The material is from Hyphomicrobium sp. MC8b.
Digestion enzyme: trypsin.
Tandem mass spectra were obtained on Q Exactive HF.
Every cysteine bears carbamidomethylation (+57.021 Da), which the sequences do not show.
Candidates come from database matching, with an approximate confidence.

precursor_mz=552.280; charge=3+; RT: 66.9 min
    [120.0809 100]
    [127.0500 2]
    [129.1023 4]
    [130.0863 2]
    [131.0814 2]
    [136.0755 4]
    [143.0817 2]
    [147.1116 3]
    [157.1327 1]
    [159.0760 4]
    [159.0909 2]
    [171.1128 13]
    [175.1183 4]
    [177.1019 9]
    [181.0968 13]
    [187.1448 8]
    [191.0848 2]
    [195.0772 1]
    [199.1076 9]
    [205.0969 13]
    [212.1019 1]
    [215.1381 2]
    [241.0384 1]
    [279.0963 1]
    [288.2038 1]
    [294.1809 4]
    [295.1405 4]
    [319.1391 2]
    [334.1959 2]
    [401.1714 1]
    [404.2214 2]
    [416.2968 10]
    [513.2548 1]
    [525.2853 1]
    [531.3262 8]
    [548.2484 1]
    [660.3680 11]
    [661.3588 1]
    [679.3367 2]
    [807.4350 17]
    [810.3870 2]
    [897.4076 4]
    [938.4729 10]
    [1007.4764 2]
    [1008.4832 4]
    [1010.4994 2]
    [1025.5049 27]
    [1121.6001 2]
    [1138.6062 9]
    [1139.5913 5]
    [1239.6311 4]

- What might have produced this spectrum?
  FGNPTISMFEDRLK, 0.99

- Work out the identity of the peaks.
  120.0809,imm. F
129.1023,y1-H2O
130.0863,y1-NH3
147.1116,y1
171.1128,internal PT-CO
177.1019,a2
181.0968,internal PT-H2O
187.1448,internal TI-CO
199.1076,internal PT
205.0969,b2
212.1019,internal NP
215.1381,internal TI
319.1391,b3
404.2214,y6++
416.2968,y3
513.2548,y8++
531.3262,y4
548.2484,internal FEDR
660.3680,y5
807.4350,y6
938.4729,y7
1008.4832,y8-NH3
1025.5049,y8
1138.6062,y9
1239.6311,y10

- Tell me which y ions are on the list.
  y1, y3, y4, y5, y6, y7, y8, y9 and y10.

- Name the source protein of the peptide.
  O-succinylhomoserine sulfhydrylase (metZ, A0A1I7MTH9, Hyphomicrobium facile), residues 67 to 80.